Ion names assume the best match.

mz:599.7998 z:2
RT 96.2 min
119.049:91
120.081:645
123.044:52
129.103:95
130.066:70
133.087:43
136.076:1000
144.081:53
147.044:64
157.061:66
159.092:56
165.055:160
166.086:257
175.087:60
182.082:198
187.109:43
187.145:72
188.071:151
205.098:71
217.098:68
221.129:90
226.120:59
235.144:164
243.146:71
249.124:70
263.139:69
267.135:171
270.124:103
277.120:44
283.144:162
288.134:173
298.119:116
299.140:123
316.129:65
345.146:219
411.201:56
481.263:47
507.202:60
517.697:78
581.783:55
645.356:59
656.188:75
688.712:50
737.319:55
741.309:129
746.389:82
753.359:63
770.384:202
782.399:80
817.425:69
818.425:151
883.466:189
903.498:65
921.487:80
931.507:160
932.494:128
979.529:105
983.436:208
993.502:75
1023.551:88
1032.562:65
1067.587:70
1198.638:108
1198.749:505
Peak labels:
y1: 166.086
y2: 267.135
y6: 770.384
y7: 883.466
b2: 316.129
b6: 818.425
y2-18: 249.124
y6-17: 753.359
b2-18: 298.119
b3-18: 411.201
a2: 288.134
imm F: 120.081
imm W: 159.092
Best candidate: EWLNKFNTF
Estimated confidence: 0.99
Not ruled out: nothing close
Chemical formula: C58H79N13O15; Precursor error: +2.7 ppm; Share of listed intensity explained: 27%; Neutral mass: 1197.585 Da

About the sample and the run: Sample origin: Homo sapiens. Experimental condition: material: primary tumor tissue (colon); clinical group: colorectal adenocarcinoma; extract: HLA class I peptides (W6/32 immunoprecipitation). There was no protease digestion in this experiment. Analysis was carried out on Orbitrap Ascend.